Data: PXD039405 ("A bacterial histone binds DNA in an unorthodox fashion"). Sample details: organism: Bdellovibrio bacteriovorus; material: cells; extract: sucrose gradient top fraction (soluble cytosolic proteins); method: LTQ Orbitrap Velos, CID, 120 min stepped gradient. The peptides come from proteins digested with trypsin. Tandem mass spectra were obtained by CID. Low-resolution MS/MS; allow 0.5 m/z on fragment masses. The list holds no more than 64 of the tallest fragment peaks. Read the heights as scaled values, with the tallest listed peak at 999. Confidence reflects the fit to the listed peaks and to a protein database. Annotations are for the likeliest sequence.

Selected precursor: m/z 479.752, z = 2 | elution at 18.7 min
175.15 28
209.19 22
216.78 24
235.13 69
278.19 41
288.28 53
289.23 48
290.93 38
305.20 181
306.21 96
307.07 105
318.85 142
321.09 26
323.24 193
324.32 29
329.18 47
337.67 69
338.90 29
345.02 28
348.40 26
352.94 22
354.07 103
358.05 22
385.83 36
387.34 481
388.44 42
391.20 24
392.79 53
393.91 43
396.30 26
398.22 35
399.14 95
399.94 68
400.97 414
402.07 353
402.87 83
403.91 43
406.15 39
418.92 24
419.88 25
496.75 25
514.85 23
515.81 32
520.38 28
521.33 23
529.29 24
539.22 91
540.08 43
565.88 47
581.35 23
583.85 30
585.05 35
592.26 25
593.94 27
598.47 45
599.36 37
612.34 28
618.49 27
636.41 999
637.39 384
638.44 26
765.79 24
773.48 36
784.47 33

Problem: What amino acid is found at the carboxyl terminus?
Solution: R (arginine).

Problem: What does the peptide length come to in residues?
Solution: Its length is 8 residues.

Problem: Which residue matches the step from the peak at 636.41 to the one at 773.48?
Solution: The two peaks differ by 137.07; this matches histidine (H), residue mass 137.06.

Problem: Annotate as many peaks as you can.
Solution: 175.15 y1, 636.41 y5, 318.85 y5²⁺, 773.48 y6, 387.34 y6²⁺, 323.24 b3, 784.47 b7, 305.20 b3-H2O, 539.22 y4 or b5-H2O, 637.39 y5 iso1

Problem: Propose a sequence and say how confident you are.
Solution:
  NAHPHQVR 98%